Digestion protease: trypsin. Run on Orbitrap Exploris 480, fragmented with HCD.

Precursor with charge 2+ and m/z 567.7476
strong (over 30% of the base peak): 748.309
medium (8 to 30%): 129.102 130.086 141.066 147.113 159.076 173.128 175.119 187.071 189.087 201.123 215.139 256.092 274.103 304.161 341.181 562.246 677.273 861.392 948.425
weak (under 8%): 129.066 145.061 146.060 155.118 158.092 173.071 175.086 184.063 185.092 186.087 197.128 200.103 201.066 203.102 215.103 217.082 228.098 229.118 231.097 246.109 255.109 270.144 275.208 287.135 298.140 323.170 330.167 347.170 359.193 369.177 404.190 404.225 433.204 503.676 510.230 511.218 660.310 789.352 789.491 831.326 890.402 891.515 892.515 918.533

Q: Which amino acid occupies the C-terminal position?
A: Arginine (R).

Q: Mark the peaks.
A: 175.119: y1 +R; 304.161: y2 +E; 433.204: y3 +E; 562.246: y4 +E; 677.273: y5 +D; 748.309: y6 +A; 861.392: y7 +I; 948.425: y8 +S; 187.071: b2 +AD; 274.103: b3 +S; 158.092: y1-NH3; 287.135: y2-NH3; 256.092: b3-H2O; 369.177: b4-H2O; 159.076: a2; 246.109: a3; 173.128: int. SI-CO; 201.123: int. SI

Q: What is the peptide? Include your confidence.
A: ADSIADEEER, 0.99

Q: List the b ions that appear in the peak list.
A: b2 and b3.

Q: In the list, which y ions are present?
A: y1, y2, y3, y4, y5, y6, y7 and y8.

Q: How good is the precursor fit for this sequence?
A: From the calculated m/z, 567.7491, an error of -2.7 ppm follows.